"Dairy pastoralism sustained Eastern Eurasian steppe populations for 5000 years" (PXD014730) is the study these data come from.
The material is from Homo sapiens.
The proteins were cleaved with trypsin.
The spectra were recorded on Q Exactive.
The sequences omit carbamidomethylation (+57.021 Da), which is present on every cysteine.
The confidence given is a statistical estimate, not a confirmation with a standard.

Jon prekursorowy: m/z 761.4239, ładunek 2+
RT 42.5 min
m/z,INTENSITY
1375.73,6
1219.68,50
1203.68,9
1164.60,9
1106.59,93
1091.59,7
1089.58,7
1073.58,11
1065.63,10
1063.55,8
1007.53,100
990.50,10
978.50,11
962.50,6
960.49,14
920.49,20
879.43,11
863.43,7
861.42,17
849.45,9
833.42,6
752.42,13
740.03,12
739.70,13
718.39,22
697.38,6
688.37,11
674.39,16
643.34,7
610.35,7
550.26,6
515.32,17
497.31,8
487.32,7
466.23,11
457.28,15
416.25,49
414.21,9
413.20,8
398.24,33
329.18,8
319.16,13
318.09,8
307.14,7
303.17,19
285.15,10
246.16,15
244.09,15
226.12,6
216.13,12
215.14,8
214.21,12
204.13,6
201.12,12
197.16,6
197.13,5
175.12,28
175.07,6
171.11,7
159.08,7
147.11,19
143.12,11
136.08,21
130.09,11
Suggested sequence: SSKLVSANRLFGDK [99%]
Modified residues: none; Precursor error: +1.4 ppm; Intensity explained: 60%; Backbone bonds with an ion: 9 of 13; Source protein: Antithrombin-III (SERPINC1, P01008); Location: 169-182; Protein's organism: Homo sapiens; Observed mass: 1520.833 Da; Order taken from the database: N8-L10, G12-D13
Ion assignments: 147.11 [y1]; 319.16 [y3]; 466.23 [y4]; 849.45 [y7]; 920.49 [y8]; 1007.53 [y9]; 1106.59 [y10]; 1219.68 [y11]; 610.35 [y11^2]; 674.39 [y12^2]; 175.07 [b2]; 303.17 [b3]; 416.25 [b4]; 515.32 [b5]; 1203.68 [b11]; 1375.73 [b13]; 688.37 [b13^2]; 130.09 [y1-NH3]; 718.39 [y6-NH3]; 990.50 [y9-NH3]; 1089.58 [y10-NH3]; 285.15 [b3-H2O]; 398.24 [b4-H2O]; 497.31 [b5-H2O]; 487.32 [a5]; 159.08 [int. SA]; 216.13 [int. SK]